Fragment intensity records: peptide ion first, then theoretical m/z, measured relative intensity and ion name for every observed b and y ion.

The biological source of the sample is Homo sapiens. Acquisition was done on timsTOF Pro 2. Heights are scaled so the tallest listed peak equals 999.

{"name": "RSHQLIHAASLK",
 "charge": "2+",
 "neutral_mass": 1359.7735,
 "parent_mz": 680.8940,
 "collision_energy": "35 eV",
 "mz_array": [489.3031, 739.4461, 418.2660, 622.3420, 980.5887, 1101.5912, 943.5220, 1014.5591, 872.4849, 1117.6477, 1214.6753, 626.3621, 735.4260, 347.2289],
 "intensity_array": [999, 473, 401, 401, 375, 348, 334, 312, 281, 272, 259, 241, 241, 210],
 "assignment": ["y5", "y7", "y4", "b5", "y9", "b10", "b8", "b9", "b7", "y10", "b11", "y6", "b6", "y3"]}

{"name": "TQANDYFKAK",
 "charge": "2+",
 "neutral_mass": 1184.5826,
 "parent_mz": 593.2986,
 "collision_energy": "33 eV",
 "mz_array": [956.4836, 530.2205, 656.3766, 230.1135, 840.3522, 493.3133, 1084.5422, 301.1506, 346.2449, 1039.4844, 885.4465, 771.4036],
 "intensity_array": [999, 518, 459, 423, 338, 297, 283, 266, 257, 220, 166, 95],
 "assignment": ["y8", "b5", "y5", "b2", "b7", "y4", "y9", "b3", "y3", "b9", "y7", "y6"]}

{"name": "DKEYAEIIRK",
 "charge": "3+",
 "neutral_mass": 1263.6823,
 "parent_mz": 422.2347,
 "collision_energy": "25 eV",
 "mz_array": [373.1718, 511.2875, 303.2139, 529.3820, 736.3148, 416.2980, 536.2351, 658.4246, 607.2722, 446.7662, 729.4617, 892.5251],
 "intensity_array": [999, 983, 960, 929, 921, 866, 749, 741, 609, 578, 578, 445],
 "assignment": ["b3", "y8^2+", "y2", "y4", "b6", "y3", "b4", "y5", "b5", "y7^2+", "y6", "y7"]}

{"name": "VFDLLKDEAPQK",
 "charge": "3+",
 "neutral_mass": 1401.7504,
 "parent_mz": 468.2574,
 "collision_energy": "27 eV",
 "mz_array": [578.8140, 362.1711, 464.7585, 372.2242, 572.3038, 687.3308, 652.3483, 815.4258, 928.5098, 1041.5939, 408.2165],
 "intensity_array": [999, 872, 830, 767, 725, 725, 711, 464, 394, 345, 331],
 "assignment": ["y10^2+", "b3", "y8^2+", "y3", "y5", "y6", "y11^2+", "y7", "y8", "y9", "y7^2+"]}

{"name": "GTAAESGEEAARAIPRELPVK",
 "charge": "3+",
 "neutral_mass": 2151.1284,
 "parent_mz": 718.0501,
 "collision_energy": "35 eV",
 "mz_array": [818.4625, 926.4998, 703.2893, 511.8215, 861.9785, 997.5369, 1003.5187, 838.5145],
 "intensity_array": [999, 836, 718, 685, 673, 561, 444, 242],
 "assignment": ["y15^2+", "y17^2+", "b8", "y9^2+", "y16^2+", "y19^2+", "b20^2+", "y7"]}

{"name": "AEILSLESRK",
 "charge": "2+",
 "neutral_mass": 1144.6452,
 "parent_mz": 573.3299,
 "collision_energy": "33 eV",
 "mz_array": [832.4887, 719.4046, 519.2885, 314.1711, 514.2871, 632.3726, 427.2551, 945.5728, 627.3712, 390.2459, 999.5469],
 "intensity_array": [999, 885, 538, 485, 481, 424, 351, 306, 281, 241, 167],
 "assignment": ["y7", "y6", "y4", "b3", "b5", "y5", "b4", "y8", "b6", "y3", "b9"]}

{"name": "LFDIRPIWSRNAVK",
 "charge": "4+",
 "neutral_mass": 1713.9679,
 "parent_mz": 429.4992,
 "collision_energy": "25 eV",
 "mz_array": [670.4015, 727.9150, 587.3624, 487.2825, 430.7405, 742.4246, 317.2183],
 "intensity_array": [999, 934, 786, 418, 410, 336, 287],
 "assignment": ["y11^2+", "y12^2+", "y5", "y8^2+", "y7^2+", "b6", "y3"]}

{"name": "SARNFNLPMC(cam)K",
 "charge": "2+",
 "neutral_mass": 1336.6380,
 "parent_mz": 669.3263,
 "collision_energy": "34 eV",
 "mz_array": [803.4158, 690.3318, 535.2367, 1031.5092, 576.2889, 307.1435, 1023.4750, 1191.5398, 438.1839, 909.4321, 900.4686, 648.3207, 762.3637],
 "intensity_array": [999, 909, 719, 696, 556, 528, 517, 488, 471, 399, 370, 354, 247],
 "assignment": ["b7", "b6", "y4", "b9", "b5", "y2", "y8", "b10", "y3", "y7", "b8", "y5", "y6"]}

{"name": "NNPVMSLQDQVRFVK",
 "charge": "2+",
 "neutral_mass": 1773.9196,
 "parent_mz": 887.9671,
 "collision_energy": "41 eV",
 "mz_array": [326.1459, 425.2143, 756.3709, 1350.7198, 776.4777, 556.2548, 1019.5632, 1449.7882, 1219.6793, 549.3508, 891.5047],
 "intensity_array": [999, 738, 641, 611, 544, 425, 403, 380, 350, 320, 164],
 "assignment": ["b3", "b4", "b7", "y11", "y6", "b5", "y8", "y12", "y10", "y4", "y7"]}